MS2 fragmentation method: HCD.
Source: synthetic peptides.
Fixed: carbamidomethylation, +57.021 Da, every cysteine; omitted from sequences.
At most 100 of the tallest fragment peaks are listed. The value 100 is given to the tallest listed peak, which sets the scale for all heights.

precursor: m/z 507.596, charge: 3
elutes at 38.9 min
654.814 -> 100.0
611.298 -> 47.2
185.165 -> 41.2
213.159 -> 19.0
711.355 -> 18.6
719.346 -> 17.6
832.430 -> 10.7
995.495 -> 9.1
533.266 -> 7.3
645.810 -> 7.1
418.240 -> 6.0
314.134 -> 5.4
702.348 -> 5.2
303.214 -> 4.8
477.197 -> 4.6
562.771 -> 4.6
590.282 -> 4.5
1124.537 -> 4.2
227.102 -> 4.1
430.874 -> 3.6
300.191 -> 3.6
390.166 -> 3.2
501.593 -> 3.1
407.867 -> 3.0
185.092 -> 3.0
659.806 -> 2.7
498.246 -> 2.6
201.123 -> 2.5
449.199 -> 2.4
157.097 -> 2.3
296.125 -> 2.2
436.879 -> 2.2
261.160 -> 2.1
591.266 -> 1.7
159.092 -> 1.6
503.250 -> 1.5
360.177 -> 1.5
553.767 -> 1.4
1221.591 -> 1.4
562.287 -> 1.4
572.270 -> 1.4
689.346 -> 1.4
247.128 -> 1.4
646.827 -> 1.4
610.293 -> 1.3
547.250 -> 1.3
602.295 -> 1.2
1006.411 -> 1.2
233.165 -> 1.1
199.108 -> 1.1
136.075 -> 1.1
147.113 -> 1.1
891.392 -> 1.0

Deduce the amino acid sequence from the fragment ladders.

Precursor record: m/z 507.596 | charge 3+ | neutral mass 1519.766 Da.

The y ions, taken from the C-terminus, build up from water plus a proton (19.018):
y1 147.113: +128.095 = K
y2 303.214: +156.101 = R
y3 418.240: +115.026 = D
y4 533.266: +115.026 = D
y5 719.346: +186.080 = W
y6 832.430: +113.084 = L/I
y7 995.495: +163.065 = Y
y8 1124.537: +129.042 = E
y9 1221.591: +97.054 = P
Remaining mass between the last y ion and MH+: 299.18 = maybe L/I + W; order not shown

b series, reading in from the N-terminus, initial value a proton (1.007):
b2 213.159: +212.152 = maybe L/I + V; order not shown
b3 300.191: +87.032 = S
b(n) 689.346: +389.155 = an unread stretch

Reading, N- to C-terminus: [212.152 Da]SPEYLWDDRK (unresolved stretches are given as masses). Leu and Ile weigh the same, so both are written L.

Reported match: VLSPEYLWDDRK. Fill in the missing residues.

212.152 = VL (calculated 212.152)
Its calculated mass is 1519.767 Da, and the precursor gives 1519.766.

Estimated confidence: high
Peak assignments: 147.113: y1, 303.214: y2, 418.240: y3, 533.266: y4, 719.346: y5, 360.177: y5²⁺, 832.430: y6, 995.495: y7, 498.246: y7²⁺, 1124.537: y8, 562.771: y8²⁺, 1221.591: y9, 611.298: y9²⁺, 407.867: y9³⁺, 654.814: y10²⁺, 436.879: y10³⁺, 711.355: y11²⁺, 213.159: b2, 300.191: b3, 689.346: b6, 553.767: y8-H2O²⁺, 602.295: y9-H2O²⁺, 645.810: y10-H2O²⁺, 702.348: y11-H2O²⁺, 185.165: a2, 501.593: precursor-H2O³⁺, 157.097: SP-CO internal, 185.092: SP internal, 199.108: PE-CO internal, 201.123: LS internal, 227.102: PE internal, 296.125: SPE-H2O internal, 314.134: SPE internal, 390.166: PEY internal, 477.197: SPEY internal, 503.250: PEYL internal, 136.075: imm Y, 159.092: imm W